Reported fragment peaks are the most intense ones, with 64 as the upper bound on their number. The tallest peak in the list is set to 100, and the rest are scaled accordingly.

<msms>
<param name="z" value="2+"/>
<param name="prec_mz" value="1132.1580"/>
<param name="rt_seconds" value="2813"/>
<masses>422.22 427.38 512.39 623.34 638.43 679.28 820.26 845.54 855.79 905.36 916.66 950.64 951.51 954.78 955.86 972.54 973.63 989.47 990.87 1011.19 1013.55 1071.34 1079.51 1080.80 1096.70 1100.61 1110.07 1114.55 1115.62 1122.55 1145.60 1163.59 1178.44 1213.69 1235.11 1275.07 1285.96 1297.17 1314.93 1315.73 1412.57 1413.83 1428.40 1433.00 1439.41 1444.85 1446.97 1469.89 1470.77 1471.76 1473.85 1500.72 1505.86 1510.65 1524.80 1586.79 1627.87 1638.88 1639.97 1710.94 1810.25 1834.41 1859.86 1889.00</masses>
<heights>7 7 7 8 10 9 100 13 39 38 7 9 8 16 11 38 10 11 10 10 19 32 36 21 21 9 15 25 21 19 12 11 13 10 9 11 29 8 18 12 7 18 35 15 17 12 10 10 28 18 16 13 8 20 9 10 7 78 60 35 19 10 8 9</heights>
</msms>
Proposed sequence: IELVVAPAGVTLKEANEILQR
Assignment confidence: confident
Other contenders: none found
Mods: none
Molecular formula: C101H175N27O31
Calculated monoisotopic mass: 2262.2947 Da
Precursor mass error: +3.0 ppm
Backbone bonds with an ion: 11 of 20
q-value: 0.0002
Source protein: Inosine-5'-monophosphate dehydrogenase 1 (Impdh1, D3ZLZ7)
Position in protein: 183-203
Protein's organism: Rattus norvegicus
Order not shown by the fragments: I1-E2, P7-A8, E14-R21
Matched peaks: 820.26: y15++, 1638.88: y15, 1639.97: y15 isotope, 855.79: y16++, 905.36: y17++, 972.54: y8, 1470.77: y13, 1413.83: y12, 1314.93: y11, 1471.76: y13 isotope, 1473.85: b15-H2O, 954.78: y18++, 1315.73: y11 isotope, 1145.60: b12-H2O, 1163.59: b12, 1011.19: y19++, 1213.69: y10, 973.63: y8 isotope, 1100.61: y9, 1524.80: y14-NH3, 512.39: y4-NH3, 427.38: a4

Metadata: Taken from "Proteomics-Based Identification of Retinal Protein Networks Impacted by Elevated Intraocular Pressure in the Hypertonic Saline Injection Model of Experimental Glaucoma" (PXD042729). Sample source (organism): Rattus norvegicus. Retinal protein extraction, reduction, alkylation and trypsin digestion; nanoLC on a 15 cm EASY-Spray PepMap C18 column with a 2 h gradient; data-dependent CID MS/MS on an LTQ Orbitrap Velos Pro; two technical repeats per sample. Sample conditions: strain: Brown Norway; material: retina. Proteins were proteolysed with trypsin. Instrument = LTQ Orbitrap Velos. The fragment scans are low resolution (about ±0.5 m/z).